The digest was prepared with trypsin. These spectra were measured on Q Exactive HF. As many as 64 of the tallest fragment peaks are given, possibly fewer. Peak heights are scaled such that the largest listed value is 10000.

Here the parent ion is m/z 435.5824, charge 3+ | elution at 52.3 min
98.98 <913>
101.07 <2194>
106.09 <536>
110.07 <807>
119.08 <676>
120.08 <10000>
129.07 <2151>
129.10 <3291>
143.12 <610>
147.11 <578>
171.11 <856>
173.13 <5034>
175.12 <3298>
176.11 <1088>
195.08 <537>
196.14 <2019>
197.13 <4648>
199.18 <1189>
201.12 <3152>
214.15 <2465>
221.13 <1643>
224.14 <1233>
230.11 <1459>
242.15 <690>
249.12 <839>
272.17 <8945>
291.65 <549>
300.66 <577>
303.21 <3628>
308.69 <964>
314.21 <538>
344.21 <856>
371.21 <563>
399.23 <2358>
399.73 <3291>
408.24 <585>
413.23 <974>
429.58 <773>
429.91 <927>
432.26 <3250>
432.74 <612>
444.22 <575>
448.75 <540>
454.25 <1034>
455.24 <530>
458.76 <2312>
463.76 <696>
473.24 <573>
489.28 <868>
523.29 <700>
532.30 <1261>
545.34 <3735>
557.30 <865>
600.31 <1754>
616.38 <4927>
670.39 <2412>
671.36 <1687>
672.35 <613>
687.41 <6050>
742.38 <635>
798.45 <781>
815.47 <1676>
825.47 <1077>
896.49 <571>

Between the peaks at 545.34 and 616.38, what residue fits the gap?
A gap of 71.04 fits alanine (A), residue mass 71.04.

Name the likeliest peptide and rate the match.
QIFTQAALEKR
Certainty: confident, 99%

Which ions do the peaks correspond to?
m/z 175.12: y1
m/z 303.21: y2
m/z 432.26: y3
m/z 545.34: y4
m/z 616.38: y5
m/z 308.69: y5²⁺
m/z 687.41: y6
m/z 344.21: y6²⁺
m/z 815.47: y7
m/z 408.24: y7²⁺
m/z 458.76: y8²⁺
m/z 532.30: y9²⁺
m/z 242.15: b2
m/z 670.39: y6-NH3
m/z 798.45: y7-NH3
m/z 399.23: y7-H2O²⁺
m/z 399.73: y7-NH3²⁺
m/z 523.29: y9-H2O²⁺
m/z 224.14: b2-H2O
m/z 371.21: b3-H2O
m/z 473.24: b4-NH3
m/z 600.31: b5-H2O
m/z 671.36: b6-H2O
m/z 742.38: b7-H2O
m/z 557.30: b10-NH3²⁺
m/z 101.07: a1
m/z 214.15: a2
m/z 429.58: parent-H2O³⁺
m/z 429.91: parent-NH3³⁺
m/z 221.13: internal-FT-CO
m/z 230.11: internal-TQ
m/z 249.12: internal-FT
m/z 120.08: imm(F)

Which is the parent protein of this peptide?
UDP-N-acetylmuramate--L-alanine ligase (murC, A0ABM5LZY5), residues 36 to 46.

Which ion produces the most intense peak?
Peak m/z 120.08 -> imm(F): the immonium ion of phenylalanine.

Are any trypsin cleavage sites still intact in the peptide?
The missed-cleavage count is 1, with no cut after K10.